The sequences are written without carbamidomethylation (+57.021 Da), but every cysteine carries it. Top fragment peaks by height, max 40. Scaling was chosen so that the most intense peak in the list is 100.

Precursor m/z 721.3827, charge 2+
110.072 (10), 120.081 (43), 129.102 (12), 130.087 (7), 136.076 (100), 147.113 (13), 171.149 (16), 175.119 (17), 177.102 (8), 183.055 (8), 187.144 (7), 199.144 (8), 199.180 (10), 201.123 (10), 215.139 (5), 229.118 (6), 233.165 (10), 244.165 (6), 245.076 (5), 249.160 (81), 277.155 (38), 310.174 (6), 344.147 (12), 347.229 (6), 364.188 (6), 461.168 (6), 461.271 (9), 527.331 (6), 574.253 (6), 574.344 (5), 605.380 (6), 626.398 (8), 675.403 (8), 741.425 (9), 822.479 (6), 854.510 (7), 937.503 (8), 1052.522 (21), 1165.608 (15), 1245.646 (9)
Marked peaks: 147.11 (y1 +K); 347.23 (y3 +TV); 461.27 (y4 +N); 675.40 (y6 +TL); 822.48 (y7 +F); 937.50 (y8 +D); 1052.52 (y9 +D); 1165.61 (y10 +I); 277.16 (b2 +YL); 129.10 (y1-H2O); 130.09 (y1-NH3); 249.16 (a2); 187.14 (TL-CO internal); 201.12 (TV internal); 215.14 (TL internal); 229.12 (ID internal); 344.15 (IDD internal); 120.08 (F immonium); 136.08 (Y immonium)
Putative peptide: YLIDDFTLNTVK
Estimated probability: 99%
Also possible: none
PTMs: none; Calculated mass: 1440.7500 Da; Bonds covered: 8 of 11; Neutral mass: 1440.751 Da

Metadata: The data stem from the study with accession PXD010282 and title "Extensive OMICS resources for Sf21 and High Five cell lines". Organisms in this study: Spodoptera frugiperda and Trichoplusia ni. Sample details: strain: Sf21; material: cells; extract: tryptic peptides, high pH reversed-phase prefractionated; method: MaxQuant Andromeda peak list, HCD FTMS. Proteolysis was carried out with trypsin. Processing: isotope clusters collapsed and converted to charge 1; other peaks left as measured.